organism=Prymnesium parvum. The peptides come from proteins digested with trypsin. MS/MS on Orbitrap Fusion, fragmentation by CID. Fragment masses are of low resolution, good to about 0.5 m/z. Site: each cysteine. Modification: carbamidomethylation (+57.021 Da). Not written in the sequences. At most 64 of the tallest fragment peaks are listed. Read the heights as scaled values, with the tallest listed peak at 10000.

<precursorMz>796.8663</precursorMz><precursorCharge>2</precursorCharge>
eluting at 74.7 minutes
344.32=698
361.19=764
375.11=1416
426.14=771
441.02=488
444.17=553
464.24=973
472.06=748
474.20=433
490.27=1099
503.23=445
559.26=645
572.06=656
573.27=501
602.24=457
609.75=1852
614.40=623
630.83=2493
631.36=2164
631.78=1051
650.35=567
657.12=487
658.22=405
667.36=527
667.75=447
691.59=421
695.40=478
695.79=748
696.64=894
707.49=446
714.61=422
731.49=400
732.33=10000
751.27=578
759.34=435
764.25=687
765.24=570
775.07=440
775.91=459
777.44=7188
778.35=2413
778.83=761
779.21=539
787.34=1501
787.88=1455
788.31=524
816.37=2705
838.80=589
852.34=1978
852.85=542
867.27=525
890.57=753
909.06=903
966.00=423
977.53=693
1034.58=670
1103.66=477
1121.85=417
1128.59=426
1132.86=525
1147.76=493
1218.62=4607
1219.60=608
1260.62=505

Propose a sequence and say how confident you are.
1. MAGDPSGSIPTDAAFR (very high)

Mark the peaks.
375.11	b4
444.17	a5
464.24	y4
559.26	b6
609.75	y12^2
667.36	y13^2
731.49	y15^2
759.34	y7-H2O
777.44	y7
778.35	y7 isotope
787.88	precursor-H2O^2
816.37	b9
890.57	y8
977.53	y9
1034.58	y10
1218.62	y12
1219.60	y12 isotope

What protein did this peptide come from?
EF-hand domain-containing protein (AB1Y20_011944, A0AB34IPT5), residues 286 to 301.

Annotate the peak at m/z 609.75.
The peak at m/z 609.75 is the ion y12^2, which here means the last 12 residues (PSGSIPTDAAFR), charge 2+.

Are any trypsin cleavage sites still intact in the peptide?
No missed cleavages.

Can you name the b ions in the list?
b4, b6 and b9.